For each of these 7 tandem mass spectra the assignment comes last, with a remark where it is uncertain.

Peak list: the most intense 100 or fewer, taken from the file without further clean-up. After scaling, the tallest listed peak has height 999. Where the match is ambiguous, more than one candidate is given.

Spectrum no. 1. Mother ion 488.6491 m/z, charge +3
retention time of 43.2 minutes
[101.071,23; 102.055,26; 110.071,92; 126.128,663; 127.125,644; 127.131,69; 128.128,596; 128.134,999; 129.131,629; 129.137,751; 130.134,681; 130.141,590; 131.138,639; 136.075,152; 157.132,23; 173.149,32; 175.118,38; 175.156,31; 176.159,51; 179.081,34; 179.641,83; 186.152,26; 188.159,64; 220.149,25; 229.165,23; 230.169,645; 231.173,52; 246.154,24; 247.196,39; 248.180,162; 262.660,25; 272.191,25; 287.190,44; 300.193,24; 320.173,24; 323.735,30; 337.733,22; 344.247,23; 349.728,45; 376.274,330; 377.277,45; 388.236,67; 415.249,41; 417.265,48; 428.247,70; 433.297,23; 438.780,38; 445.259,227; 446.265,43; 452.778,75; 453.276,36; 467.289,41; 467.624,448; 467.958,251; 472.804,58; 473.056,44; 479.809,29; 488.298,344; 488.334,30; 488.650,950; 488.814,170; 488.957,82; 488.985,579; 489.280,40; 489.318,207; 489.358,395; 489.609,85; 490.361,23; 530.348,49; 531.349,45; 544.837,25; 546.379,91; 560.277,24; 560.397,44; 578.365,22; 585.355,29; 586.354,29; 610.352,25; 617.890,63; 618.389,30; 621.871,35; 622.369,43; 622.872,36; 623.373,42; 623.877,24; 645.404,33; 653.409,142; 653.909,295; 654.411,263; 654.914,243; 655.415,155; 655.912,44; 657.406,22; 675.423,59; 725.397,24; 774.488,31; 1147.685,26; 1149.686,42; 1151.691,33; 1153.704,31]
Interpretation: no peptide assigned

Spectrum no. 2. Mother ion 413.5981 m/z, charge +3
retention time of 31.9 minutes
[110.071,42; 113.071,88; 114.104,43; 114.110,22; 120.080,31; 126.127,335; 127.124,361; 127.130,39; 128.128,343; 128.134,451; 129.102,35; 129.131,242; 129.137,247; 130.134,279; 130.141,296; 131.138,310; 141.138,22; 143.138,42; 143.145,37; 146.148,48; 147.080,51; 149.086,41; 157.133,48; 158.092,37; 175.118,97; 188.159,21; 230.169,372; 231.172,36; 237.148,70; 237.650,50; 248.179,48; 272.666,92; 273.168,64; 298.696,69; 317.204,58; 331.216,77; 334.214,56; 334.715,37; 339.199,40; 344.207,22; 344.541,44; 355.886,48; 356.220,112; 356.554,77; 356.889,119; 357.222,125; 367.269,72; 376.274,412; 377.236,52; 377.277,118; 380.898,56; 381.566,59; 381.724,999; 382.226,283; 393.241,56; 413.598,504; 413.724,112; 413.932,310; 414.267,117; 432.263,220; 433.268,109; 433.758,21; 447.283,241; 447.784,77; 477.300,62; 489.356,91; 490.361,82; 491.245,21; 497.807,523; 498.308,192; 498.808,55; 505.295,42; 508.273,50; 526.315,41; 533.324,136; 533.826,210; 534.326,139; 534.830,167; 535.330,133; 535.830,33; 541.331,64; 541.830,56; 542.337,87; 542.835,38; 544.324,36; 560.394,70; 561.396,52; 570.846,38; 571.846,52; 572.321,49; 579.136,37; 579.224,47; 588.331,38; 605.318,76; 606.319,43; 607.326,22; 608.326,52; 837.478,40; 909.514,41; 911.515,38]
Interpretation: none found

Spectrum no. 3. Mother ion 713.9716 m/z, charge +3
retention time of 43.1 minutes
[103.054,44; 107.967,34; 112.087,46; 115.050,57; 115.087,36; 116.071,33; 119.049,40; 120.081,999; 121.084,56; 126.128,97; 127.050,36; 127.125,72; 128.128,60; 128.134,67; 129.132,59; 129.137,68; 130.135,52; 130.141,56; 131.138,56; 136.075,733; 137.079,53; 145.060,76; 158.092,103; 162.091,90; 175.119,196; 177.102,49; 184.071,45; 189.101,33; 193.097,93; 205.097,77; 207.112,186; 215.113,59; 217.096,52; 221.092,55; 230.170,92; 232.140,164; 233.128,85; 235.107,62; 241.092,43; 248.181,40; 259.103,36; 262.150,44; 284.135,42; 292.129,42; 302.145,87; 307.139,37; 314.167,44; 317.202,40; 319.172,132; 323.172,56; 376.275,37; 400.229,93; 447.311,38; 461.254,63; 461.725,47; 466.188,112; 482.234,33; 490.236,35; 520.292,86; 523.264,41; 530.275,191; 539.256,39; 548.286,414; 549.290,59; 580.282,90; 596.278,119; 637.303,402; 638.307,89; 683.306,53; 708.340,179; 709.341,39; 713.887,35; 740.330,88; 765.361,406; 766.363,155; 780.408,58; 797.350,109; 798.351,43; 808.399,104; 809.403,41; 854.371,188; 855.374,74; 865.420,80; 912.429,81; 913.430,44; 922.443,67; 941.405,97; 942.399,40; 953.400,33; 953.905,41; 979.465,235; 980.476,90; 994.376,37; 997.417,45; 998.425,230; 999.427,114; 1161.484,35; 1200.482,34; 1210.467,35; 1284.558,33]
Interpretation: unassigned

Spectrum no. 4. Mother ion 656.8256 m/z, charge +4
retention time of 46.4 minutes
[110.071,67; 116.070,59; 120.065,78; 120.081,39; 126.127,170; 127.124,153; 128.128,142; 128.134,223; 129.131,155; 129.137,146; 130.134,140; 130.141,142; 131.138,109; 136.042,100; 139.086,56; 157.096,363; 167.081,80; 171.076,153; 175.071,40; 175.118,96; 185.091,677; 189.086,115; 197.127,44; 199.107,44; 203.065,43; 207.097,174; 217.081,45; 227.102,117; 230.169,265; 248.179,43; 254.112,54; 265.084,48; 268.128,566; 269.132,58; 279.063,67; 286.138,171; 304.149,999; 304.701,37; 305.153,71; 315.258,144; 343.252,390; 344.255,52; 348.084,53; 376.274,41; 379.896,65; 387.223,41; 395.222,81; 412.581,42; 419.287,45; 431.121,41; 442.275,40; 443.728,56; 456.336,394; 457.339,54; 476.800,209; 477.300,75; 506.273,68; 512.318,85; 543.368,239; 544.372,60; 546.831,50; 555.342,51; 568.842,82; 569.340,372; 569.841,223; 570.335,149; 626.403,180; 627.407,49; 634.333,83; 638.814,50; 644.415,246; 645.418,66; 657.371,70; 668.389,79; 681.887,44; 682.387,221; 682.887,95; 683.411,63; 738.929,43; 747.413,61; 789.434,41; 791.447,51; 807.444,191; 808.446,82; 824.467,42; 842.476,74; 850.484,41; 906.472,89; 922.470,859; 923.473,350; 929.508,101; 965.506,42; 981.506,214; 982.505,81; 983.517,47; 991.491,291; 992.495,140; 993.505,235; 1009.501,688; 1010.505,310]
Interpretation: no reliable match

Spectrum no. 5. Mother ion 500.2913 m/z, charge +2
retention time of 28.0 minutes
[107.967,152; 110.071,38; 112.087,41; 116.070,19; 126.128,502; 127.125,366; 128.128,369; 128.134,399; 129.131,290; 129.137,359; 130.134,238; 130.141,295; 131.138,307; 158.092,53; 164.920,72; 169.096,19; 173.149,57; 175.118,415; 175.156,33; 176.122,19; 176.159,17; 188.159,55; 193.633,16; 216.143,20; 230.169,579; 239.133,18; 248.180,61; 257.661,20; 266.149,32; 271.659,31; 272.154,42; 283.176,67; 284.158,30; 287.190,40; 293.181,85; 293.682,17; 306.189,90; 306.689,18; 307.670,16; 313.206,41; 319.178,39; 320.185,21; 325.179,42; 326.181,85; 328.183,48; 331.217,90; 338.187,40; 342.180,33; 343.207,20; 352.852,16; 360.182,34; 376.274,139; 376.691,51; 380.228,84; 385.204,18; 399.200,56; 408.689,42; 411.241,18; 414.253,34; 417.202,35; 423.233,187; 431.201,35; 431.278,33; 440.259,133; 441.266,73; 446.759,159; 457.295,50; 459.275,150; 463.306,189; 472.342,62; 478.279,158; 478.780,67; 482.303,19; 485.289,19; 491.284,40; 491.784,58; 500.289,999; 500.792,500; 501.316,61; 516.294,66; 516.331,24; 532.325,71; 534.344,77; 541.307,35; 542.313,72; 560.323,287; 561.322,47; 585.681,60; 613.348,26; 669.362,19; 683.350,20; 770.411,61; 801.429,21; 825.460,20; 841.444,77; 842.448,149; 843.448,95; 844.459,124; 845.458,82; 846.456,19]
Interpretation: [TMT6plex]-TQTPPAR
ID confidence: toss-up
Fragment matches: 175.118 is y1, 343.207 is y3, 440.259 is y4, 541.307 is y5, 669.362 is y6, 331.217 is b1, 459.275 is b2, 560.323 is b3, 825.460 is b6, 158.092 is y1-NH3, 326.181 is y3-NH3, 423.233 is y4-NH3, 542.313 is b3-H2O, 431.278 is a2, 532.325 is a3, 491.284 is p-H2O++, 500.289 is p++, 266.149 is int(PPA), 112.087 is immonium R-NH3, 230.169 is whole tag, 126.128 is tag reporter, 127.125 is tag reporter, 128.128 is tag reporter, 128.134 is tag reporter, 129.131 is tag reporter, 129.137 is tag reporter, 130.134 is tag reporter, 130.141 is tag reporter, 131.138 is tag reporter, 176.122 is y1 M+1, 441.266 is y4 M+1, 500.792 is p++ M+1, 561.322 is b3 M+1

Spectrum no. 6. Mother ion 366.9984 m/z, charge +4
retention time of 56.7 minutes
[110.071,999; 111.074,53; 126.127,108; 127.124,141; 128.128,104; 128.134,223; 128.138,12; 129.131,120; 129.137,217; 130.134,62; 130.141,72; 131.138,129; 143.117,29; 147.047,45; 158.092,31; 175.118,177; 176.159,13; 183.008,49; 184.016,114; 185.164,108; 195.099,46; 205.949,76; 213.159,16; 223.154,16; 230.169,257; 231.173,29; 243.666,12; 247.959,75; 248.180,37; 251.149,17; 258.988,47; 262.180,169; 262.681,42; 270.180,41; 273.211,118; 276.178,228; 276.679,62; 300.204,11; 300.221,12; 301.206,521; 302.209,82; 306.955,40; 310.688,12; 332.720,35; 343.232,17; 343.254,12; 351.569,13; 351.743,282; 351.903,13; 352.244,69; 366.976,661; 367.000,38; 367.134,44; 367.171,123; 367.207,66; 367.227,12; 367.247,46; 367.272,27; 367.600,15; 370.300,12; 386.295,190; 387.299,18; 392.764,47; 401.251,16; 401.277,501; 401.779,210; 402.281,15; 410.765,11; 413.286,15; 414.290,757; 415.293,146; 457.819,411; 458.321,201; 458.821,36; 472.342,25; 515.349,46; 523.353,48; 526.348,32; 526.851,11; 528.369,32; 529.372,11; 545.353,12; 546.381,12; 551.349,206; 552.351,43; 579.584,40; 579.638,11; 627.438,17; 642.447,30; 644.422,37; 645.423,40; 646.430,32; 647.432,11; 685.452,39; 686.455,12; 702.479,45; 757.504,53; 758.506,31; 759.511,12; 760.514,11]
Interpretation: [TMT6plex]-ALHLVGLK[TMT6plex]R
ID confidence: very likely
Modifications: a TMT 6/10/11-plex tag on the N-terminus and a TMT 6/10/11-plex tag on K8
Backbone bonds with an ion: 7 of 8
Fragment matches: 175.118 is y1, 702.479 is y4, 351.743 is y4++, 401.277 is y5++, 457.819 is y6++, 526.348 is y7++, 301.206 is b1, 414.290 is b2, 551.349 is b3, 276.178 is b3++, 332.720 is b4++, 410.765 is b6++, 158.092 is y1-NH3, 515.349 is y2-NH3, 685.452 is y4-NH3, 343.232 is y4-NH3++, 392.764 is y5-NH3++, 273.211 is a1, 386.295 is a2, 523.353 is a3, 367.000 is p++++, 185.164 is int(LV-CO), 213.159 is int(LV), 223.154 is int(LH-CO), 251.149 is int(LH), 270.180 is int(LVG), 528.369 is int(GLK[TMT6plex]), 627.438 is int(VGLK[TMT6plex]), 110.071 is immonium H, 230.169 is whole tag, 126.127 is tag reporter, 127.124 is tag reporter, 128.128 is tag reporter, 128.134 is tag reporter, 128.138 is tag reporter, 129.131 is tag reporter, 129.137 is tag reporter, 130.134 is tag reporter, 130.141 is tag reporter, 131.138 is tag reporter, 111.074 is immonium H M+1, 231.173 is whole tag M+1, 276.679 is b3++ M+1, 302.209 is b1 M+1, 352.244 is y4++ M+1, 387.299 is a2 M+1, 401.779 is y5++ M+1, 402.281 is y5++ M+2, 415.293 is b2 M+1, 458.321 is y6++ M+1, 458.821 is y6++ M+2, 526.851 is y7++ M+1, 529.372 is int(GLK[TMT6plex]) M+1, 552.351 is b3 M+1, 686.455 is y4-NH3 M+1

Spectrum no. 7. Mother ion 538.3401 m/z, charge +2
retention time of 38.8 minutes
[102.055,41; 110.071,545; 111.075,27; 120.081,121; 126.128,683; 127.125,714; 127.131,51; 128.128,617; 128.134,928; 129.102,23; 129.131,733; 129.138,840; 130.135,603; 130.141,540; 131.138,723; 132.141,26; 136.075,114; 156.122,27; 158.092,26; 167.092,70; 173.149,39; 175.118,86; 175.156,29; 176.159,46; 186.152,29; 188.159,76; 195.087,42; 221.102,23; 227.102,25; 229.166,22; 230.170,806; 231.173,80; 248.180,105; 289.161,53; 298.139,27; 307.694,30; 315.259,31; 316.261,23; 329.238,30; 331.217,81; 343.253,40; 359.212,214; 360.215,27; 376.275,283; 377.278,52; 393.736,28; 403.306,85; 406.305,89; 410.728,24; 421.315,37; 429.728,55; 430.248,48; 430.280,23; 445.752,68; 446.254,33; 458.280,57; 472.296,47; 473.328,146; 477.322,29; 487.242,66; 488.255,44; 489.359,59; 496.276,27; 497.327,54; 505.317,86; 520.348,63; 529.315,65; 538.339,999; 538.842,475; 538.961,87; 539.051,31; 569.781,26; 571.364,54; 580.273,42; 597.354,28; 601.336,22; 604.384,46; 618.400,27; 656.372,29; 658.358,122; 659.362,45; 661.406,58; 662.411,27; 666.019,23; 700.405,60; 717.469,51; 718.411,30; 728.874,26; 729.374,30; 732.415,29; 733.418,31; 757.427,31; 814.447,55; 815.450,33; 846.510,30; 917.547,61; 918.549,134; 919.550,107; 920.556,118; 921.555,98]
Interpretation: no confident match

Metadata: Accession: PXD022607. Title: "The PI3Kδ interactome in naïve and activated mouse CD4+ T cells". Biological source: Mus musculus. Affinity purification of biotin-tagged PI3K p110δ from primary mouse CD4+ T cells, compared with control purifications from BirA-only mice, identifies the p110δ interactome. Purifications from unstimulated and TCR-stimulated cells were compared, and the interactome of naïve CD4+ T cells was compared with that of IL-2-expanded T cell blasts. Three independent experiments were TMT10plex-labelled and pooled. Recorded for this sample: material: CD4+ T cell blasts; extract: streptavidin affinity purification; mixed: p110δ-AviTag vs control pull-down, unstimulated vs TCR-stimulated. The enzyme used for digestion was trypsin. The fragmentation method was HCD, and the measurements were made on Q Exactive Plus.